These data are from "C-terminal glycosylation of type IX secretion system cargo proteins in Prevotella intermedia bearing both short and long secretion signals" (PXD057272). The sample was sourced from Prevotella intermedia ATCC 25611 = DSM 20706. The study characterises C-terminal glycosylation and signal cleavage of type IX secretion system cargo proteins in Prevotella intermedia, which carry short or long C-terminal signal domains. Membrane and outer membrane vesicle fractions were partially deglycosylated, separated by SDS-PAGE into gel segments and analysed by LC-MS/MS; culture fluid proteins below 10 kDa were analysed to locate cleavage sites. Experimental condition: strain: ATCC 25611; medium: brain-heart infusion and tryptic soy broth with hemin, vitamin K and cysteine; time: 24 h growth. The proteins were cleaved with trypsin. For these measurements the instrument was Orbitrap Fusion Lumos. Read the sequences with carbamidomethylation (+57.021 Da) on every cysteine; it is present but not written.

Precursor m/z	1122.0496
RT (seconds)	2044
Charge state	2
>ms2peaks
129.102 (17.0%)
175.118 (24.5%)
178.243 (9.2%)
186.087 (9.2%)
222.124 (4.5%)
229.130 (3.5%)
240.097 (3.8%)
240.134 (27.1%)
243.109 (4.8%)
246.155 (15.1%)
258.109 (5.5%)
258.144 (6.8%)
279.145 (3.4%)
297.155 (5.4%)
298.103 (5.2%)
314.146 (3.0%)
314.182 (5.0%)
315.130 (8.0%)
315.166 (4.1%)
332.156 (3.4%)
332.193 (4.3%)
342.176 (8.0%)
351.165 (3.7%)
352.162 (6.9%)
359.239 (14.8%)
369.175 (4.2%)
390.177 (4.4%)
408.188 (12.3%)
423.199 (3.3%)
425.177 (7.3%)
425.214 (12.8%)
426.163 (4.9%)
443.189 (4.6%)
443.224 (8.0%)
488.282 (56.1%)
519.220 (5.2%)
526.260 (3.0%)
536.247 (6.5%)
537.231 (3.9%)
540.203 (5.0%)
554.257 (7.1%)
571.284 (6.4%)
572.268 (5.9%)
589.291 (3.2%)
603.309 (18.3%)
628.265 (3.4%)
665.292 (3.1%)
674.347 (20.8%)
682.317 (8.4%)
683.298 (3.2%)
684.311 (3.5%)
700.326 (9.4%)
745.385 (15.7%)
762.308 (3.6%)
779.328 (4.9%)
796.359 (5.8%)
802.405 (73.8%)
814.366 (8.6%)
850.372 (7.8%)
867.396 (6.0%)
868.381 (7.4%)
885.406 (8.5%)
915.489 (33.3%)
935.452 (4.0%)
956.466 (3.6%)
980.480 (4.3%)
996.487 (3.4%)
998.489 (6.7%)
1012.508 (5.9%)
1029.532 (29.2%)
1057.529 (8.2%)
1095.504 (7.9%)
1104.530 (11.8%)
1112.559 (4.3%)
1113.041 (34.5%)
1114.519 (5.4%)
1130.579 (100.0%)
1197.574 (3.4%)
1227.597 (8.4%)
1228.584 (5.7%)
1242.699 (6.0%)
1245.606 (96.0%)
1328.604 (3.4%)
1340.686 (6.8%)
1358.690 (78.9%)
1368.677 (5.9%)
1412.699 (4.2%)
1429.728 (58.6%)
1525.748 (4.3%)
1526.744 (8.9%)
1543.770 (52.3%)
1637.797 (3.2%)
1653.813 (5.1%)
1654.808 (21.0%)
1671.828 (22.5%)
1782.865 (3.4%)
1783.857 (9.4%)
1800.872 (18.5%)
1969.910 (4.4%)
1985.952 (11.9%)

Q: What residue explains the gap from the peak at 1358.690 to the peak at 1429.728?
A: Spacing 71.038 -> alanine (A), residue mass 71.037.

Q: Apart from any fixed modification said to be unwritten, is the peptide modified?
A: No, none.

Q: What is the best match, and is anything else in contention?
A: EKGQEQNALDTNLGAADEIAR [0.99]

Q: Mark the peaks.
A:
y11: 1130.579
y12: 1245.606
y13: 1358.690
y8: 802.405
y14: 1429.728
y4: 488.282
y15: 1543.770
parent-H2O++: 1113.041
y9: 915.489
y10: 1029.532
b2-H2O: 240.134
y1: 175.118
y16: 1671.828
y16-NH3: 1654.808
y6: 674.347
y17: 1800.872
y5: 603.309
y7: 745.385
y2: 246.155
y3: 359.239
b4-H2O: 425.214
y19: 1985.952
y17-NH3: 1783.857
b6: 700.326
internal GQ: 186.087
y15-NH3: 1526.744
b7: 814.366
b8: 885.406
y12-H2O: 1227.597
b6-H2O: 682.317
y20++: 1057.529
internal GQE: 315.130
b4: 443.224
b10-H2O: 1095.504
b8-NH3: 868.381
b5-H2O: 554.257
y13-H2O: 1340.686
b2: 258.144
b9: 998.489
b8-H2O: 867.396
b5: 572.268
y10-NH3: 1012.508
b7-H2O: 796.359
y12-NH3: 1228.584
internal QE: 258.109
b3-H2O: 297.155
y16-H2O: 1653.813
internal KGQ: 314.182
internal QN: 243.109
internal GQEQ: 443.189
b9-H2O: 980.480
y15-H2O: 1525.748
y11-H2O: 1112.559
y14-NH3: 1412.699
b3: 315.166
internal QE-H2O: 240.097
y2-NH3: 229.130
b12: 1328.604
y17-H2O: 1782.865
b6-NH3: 683.298
internal QNA: 314.146

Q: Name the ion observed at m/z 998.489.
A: The annotation at m/z 998.489 is b9, which stands for the first 9 residues (EKGQEQNAL), charge 1+.

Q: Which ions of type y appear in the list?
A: y1, y2, y3, y4, y5, y6, y7, y8, y9, y10, y11, y12, y13, y14, y15, y16, y17, y19 and y20.